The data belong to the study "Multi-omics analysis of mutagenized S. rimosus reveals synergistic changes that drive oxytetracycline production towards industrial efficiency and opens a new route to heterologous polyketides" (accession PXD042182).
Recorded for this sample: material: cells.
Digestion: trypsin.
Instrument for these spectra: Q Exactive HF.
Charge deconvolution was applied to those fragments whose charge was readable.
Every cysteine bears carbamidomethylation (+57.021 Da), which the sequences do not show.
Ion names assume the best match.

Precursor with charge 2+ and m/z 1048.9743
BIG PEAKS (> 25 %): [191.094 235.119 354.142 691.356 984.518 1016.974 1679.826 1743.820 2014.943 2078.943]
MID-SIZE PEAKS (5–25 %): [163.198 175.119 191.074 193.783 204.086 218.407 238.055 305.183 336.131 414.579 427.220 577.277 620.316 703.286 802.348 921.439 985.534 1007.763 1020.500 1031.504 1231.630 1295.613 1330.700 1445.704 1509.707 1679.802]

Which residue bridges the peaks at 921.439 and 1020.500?
Delta = 99.061; match: valine (V) (residue mass 99.068).

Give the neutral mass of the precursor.
2095.934 Da, i.e. (m/z − 1.00728) × 2.

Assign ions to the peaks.
175.119 y1, 336.131 b3-H2O, 354.142 b3, 577.277 PHDVQ internal, 620.316 y5, 691.356 y6, 703.286 b6, 802.348 b7, 921.439 y8, 1016.974 prec-CH4SO²⁺, 1020.500 y9, 1295.613 y11, 1445.704 y13-CH4SO, 1509.707 y13, 1679.826 y15-CH4SO, 1743.820 y15

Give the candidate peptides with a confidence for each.
#1 ESHPHDVQM[Oxidation]VTEAPNYAR (prob. 0.99)

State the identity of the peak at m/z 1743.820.
m/z 1743.820 is due to y15, that is, the last 15 residues (PHDVQMVTEAPNYAR), charge 1+.